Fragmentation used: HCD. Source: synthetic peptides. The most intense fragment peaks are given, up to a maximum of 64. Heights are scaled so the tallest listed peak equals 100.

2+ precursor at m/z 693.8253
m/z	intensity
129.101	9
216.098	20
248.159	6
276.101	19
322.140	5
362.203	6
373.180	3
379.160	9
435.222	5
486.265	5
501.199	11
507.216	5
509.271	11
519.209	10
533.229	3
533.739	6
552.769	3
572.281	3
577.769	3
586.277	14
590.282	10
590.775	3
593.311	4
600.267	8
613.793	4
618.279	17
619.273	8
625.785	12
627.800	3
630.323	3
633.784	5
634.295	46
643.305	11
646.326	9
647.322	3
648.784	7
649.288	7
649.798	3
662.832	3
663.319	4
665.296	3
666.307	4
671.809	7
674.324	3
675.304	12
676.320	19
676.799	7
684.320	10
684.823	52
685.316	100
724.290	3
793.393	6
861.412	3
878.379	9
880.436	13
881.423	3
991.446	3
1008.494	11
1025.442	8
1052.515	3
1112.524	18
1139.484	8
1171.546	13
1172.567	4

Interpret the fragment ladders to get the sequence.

The 2+ precursor at m/z 693.8253 corresponds to a neutral mass of 1385.636 Da.

y series, C-terminal end first, starting from the mass of water plus a proton (19.018):
y2 248.159: +229.141 = a gap consistent with K + T
y3 362.203: +114.044 = N
y4 509.271: +147.068 = F
y5 646.326: +137.055 = H
y6 793.393: +147.067 = F
y7 880.436: +87.043 = S
y8 1008.494: +128.058 = Q
y9 1171.546: +163.052 = Y
Last y ion to MH+: 215.10 = a gap consistent with N + T, or Q + S

Reading from the N-terminal end, the b series starts at a proton (1.007):
b2 216.098: +215.091 = a gap consistent with N + T, or Q + S
b3 379.160: +163.062 = Y
b4 507.216: +128.056 = Q
b? 878.379: +371.163 = a gap (residues unknown)
b? 1025.442: +147.063 = F
b? 1139.484: +114.042 = N
Difference between MH+ less water and the last b ion: 229.15 = a gap consistent with K + T

From these steps alone: [215.091]YQSFHFN[229.141].

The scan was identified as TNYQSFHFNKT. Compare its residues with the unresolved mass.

Gap 215.091 -> TN (215.091)
Gap 229.141 -> KT (229.143)
Whole peptide: calculated 1385.636 Da, measured 1385.636.

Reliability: firm
Identified fragments: 216.098 b2; 248.159 y2; 362.203 y3; 379.160 b3; 507.216 b4; 509.271 y4; 577.769 y9-NH3++; 586.277 y9++; 625.785 b10-NH3++; 634.295 b10++; 643.305 y10++; 646.326 y5; 684.823 prec-H2O++; 685.316 prec-NH3++; 724.290 b6-NH3; 793.393 y6; 878.379 b7; 880.436 y7; 991.446 y8-NH3; 1008.494 y8; 1025.442 b8; 1139.484 b9; 1171.546 y9